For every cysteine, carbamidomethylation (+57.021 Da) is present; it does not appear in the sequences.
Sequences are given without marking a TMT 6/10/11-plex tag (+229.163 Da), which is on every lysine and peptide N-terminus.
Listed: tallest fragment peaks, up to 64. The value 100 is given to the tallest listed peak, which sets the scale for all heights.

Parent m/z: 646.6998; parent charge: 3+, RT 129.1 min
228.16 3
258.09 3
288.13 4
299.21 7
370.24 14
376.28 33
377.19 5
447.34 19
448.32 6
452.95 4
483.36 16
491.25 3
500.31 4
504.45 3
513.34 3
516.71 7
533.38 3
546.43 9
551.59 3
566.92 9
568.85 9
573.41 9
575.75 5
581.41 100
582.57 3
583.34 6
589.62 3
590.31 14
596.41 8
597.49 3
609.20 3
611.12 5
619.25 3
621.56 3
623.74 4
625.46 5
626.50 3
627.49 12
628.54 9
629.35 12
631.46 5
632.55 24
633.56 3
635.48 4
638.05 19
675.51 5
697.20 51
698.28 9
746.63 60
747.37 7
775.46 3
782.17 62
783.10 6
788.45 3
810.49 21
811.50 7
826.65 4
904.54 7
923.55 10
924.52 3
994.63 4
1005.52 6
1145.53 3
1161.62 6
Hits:
1) EDLSDLTFLEVAK (confidence 98%)
Modifications: only the fixed ones
Elemental formula: C82[13C]8H146N16[15N]2O28
Error: +0.7 ppm
Bonds covered: 5 of 12
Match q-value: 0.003
Protein's organism: Homo sapiens
Assigned peaks: b12++ 782.17, b11++ 746.63, b10++ 697.20, y1 376.28, b9++ 632.55, y2 447.34, y3 546.43, y2 13C 448.32, y1 13C 377.19, y4 675.51, y5 788.45

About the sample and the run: The sample material stems from Homo sapiens. Experimental condition: fraction: 2. Protease: trypsin. Mass spectrometer Orbitrap Fusion Lumos, fragmentation CID. The fragment scans are low resolution (about ±0.5 m/z).